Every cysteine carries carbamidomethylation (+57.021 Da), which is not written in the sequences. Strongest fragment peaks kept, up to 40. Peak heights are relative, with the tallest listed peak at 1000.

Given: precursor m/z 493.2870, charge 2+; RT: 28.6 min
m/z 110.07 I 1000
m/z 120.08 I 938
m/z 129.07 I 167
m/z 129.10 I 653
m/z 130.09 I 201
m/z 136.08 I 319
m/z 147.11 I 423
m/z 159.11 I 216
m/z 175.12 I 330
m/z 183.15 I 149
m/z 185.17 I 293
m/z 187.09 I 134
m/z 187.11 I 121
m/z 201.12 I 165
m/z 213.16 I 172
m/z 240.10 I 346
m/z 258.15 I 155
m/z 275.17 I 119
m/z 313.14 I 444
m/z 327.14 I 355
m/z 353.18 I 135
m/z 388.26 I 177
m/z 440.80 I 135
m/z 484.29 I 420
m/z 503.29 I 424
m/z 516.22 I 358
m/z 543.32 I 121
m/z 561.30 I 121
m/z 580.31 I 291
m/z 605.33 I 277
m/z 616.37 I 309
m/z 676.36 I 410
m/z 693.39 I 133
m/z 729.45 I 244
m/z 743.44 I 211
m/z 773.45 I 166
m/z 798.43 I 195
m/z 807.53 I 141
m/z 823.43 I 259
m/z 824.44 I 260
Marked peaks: y1 (147.11); y2 (275.17); y3 (388.26); y4 (503.29); y5 (616.37); y6 (729.45); y1-H2O (129.10); y1-NH3 (130.09); y2-NH3 (258.15); b2-NH3 (240.10); b3-NH3 (353.18); b5-H2O (580.31); b6-H2O (693.39); p-H2O++ (484.29)
Match: QQLIDLQK
Certainty: confident
PTMs: none
Calculated mass: 984.5604 Da
Matched intensity: 35%
Bonds covered: 6 of 7
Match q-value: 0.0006
Measured neutral mass: 984.559 Da
Stretches of unproven order: none

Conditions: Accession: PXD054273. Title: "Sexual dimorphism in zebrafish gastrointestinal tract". Species: Danio rerio. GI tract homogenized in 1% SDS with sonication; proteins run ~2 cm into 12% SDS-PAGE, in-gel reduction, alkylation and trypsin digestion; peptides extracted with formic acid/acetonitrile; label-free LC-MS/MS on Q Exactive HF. Recorded for this sample: material: gastrointestinal tract. Protease used: trypsin. Tandem mass spectra were obtained on Q Exactive HF by means of HCD fragmentation.